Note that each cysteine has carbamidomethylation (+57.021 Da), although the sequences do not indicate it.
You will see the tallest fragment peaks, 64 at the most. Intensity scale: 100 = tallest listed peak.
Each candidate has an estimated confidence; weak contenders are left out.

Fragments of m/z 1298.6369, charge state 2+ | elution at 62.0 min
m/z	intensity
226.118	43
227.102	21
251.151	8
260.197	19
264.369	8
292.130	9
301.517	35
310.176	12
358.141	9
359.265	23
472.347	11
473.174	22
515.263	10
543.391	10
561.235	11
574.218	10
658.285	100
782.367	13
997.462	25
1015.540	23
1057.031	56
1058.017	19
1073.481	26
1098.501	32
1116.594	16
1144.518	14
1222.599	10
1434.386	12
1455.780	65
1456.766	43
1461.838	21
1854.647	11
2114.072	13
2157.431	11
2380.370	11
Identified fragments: y2 = 260.197 | y3 = 359.265 | y4 = 472.347 | y5 = 543.391 | y9 = 1015.540 | y10 = 1116.594 | y13 = 1455.780 | y19^2 = 1057.031 | internal PEM = 358.141 | internal PPSNFD = 658.285
Proposed sequence: EEPQPPSNFDPEITPEMDAIVLK - high
PTMs: none
Formula: C115H178N26O40S
Calculated mass: 2595.2414 Da
Precursor error: +6.9 ppm
Explained intensity: 42%
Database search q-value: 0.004
Source protein: non-specific serine/threonine protein kinase (pknB, A0ABY6I8Q2)
Location: 231-253
Species: Streptomyces peucetius
Precursor neutral mass: 2595.259 Da

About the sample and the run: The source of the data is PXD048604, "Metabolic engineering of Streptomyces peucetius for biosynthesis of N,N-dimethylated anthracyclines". Sample: Streptomyces peucetius subsp. caesius. Enzyme: trypsin. The instrument was Q Exactive HF, and the fragmentation method was HCD.